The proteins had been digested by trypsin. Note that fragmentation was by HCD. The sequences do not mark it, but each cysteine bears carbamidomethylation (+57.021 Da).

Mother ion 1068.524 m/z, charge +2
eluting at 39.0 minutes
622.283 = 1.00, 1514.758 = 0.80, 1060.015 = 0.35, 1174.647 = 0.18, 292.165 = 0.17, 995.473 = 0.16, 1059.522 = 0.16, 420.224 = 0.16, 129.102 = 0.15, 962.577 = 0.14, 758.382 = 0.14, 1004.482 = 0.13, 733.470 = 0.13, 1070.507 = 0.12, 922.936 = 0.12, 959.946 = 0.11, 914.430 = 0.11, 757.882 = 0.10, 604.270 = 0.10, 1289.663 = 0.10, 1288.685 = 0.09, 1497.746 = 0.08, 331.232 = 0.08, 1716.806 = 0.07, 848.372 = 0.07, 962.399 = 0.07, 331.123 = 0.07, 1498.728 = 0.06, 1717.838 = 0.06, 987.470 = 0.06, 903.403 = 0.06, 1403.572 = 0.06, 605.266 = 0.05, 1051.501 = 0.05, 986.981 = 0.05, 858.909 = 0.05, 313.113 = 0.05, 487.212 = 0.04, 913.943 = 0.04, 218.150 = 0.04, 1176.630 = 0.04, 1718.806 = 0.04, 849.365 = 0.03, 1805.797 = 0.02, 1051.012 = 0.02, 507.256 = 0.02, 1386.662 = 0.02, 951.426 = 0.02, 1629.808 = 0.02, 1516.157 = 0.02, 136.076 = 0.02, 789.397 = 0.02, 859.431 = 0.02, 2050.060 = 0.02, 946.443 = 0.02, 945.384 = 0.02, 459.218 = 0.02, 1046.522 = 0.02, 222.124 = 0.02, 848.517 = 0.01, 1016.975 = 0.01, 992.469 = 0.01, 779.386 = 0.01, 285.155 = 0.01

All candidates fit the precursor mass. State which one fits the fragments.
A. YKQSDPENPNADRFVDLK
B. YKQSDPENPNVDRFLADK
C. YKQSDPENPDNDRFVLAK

Candidate C.

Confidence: 99%
Assigned peaks:
mz,ion
218.150,y2 +AK
331.232,y3 +L
733.470,y6 +RFV
1288.685,y11
1514.758,y13 +PE
757.882,y13^2+
1629.808,y14 +D
1716.806,y15 +S
858.909,y15^2+
922.936,y16^2+ +Q
986.981,y17^2+ +K
292.165,b2 +YK
420.224,b3 +Q
507.256,b4 +S
622.283,b5 +D
848.372,b7 +PE
1403.572,b12
1805.797,b15 +RFV
903.403,b15^2+
959.946,b16^2+ +L
995.473,b17^2+ +A
129.102,y1-18
1497.746,y13-17
913.943,y16-18^2+
914.430,y16-17^2+
604.270,b5-18
605.266,b5-17
945.384,b8-17
951.426,b16-17^2+
1059.522,precursor-18^2+
1060.015,precursor-17^2+
313.113,int(QSD-18)
331.123,int(QSD)
459.218,int(KQSD)
136.076,immonium Y
758.382,y13^2+ isotope